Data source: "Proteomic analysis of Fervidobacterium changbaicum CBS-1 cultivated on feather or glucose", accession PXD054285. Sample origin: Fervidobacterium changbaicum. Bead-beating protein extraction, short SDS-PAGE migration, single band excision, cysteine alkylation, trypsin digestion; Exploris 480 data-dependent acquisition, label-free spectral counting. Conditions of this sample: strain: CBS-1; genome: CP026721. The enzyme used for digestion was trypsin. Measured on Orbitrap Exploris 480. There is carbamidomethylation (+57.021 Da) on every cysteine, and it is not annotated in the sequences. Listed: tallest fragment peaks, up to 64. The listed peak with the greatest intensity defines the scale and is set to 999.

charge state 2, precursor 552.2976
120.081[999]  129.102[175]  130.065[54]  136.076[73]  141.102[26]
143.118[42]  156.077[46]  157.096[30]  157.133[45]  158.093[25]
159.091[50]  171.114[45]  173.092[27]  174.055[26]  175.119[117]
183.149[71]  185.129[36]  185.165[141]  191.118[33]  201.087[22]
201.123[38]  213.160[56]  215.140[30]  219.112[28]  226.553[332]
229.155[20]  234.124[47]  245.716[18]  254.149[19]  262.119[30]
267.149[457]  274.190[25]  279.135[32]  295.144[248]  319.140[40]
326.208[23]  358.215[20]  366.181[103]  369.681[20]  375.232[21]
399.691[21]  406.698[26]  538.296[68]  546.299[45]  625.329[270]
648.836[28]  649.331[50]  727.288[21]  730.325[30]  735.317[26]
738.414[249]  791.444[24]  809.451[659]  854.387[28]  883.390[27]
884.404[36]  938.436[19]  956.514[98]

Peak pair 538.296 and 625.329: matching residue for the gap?
A gap of 87.033 fits serine (S), residue mass 87.032.

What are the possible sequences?
FFALSYSIR
P(correct): 99%
Close rivals: none close

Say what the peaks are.
175.119 y1+, 375.232 y3+, 538.296 y4+, 625.329 y5+, 738.414 y6+, 809.451 y7+, 956.514 y8+, 295.144 b2+, 366.181 b3+, 158.093 y1-NH3+, 791.444 y7-H2O+, 267.149 a2+, 157.133 AL-CO internal, 185.129 AL internal, 191.118 FA-CO internal, 201.123 LS internal, 219.112 FA internal, 120.081 Imm-F, 136.076 Imm-Y

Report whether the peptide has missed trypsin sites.
Count: 0.

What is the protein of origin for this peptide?
Alpha-1,4 glucan phosphorylase (CBS1_06535, A0ABX5QUZ0), residues 36 to 44.

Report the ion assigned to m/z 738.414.
At m/z 738.414: y6+, corresponding to the last 6 residues (LSYSIR), charge 1+.